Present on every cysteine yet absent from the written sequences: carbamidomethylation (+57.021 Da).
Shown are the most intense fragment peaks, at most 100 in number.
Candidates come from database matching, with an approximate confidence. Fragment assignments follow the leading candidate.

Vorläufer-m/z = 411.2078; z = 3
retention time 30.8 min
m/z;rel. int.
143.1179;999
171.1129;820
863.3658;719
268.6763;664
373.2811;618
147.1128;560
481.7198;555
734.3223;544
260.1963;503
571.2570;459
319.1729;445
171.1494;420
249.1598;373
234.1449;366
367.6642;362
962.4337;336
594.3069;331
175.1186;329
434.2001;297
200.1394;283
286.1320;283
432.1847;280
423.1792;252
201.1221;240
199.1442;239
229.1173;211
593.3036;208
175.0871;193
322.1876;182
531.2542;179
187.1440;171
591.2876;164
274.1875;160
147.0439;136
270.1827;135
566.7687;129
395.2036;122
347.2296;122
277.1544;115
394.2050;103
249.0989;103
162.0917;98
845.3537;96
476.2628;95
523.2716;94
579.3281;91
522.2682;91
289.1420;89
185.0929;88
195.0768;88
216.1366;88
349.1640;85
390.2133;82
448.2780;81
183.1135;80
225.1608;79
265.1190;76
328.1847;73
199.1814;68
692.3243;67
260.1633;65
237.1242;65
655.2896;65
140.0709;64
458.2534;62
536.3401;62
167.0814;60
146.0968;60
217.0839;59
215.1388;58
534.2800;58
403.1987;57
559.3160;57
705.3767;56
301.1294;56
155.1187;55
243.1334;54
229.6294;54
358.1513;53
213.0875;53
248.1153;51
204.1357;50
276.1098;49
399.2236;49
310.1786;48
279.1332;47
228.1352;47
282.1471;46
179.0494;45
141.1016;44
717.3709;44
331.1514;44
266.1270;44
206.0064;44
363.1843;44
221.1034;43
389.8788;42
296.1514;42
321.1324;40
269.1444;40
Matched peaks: 175.12: y1+; 319.17: y3+; 434.20: y4+; 571.26: y5+; 286.13: y5++; 734.32: y6+; 367.66: y6++; 863.37: y7+; 432.18: y7++; 962.43: y8+; 481.72: y8++; 531.25: y9++; 566.77: y10++; 171.11: b2+; 270.18: b3+; 845.35: y7-H2O+; 423.18: y7-H2O++; 143.12: a2+; 171.15: internal VV-CO; 199.14: internal VV; 201.12: internal VE-CO; 229.12: internal VE; 301.13: internal YH; 310.18: internal VVE-H2O; 328.18: internal VVE; 399.22: internal AVVE
Call: VAVVEYHDGSR [99%]
Chemical formula: C53H82N16O18 | Calculated mass: 1230.5993 Da | Mass error: +1.8 ppm | Backbone bonds with an ion: 9 of 10 | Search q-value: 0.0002 | Protein's organism: Mus musculus | Neutral mass: 1230.602 Da

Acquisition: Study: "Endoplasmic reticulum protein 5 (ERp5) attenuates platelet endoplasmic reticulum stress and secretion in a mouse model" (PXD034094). The biological source of the sample is Mus musculus. Sample conditions: genotype: wild type; material: platelet releasate; treatment: thrombin 0.5 U/ml; time: 5 min; sex: male. Digest: trypsin. Instrument: Q Exactive HF, HCD.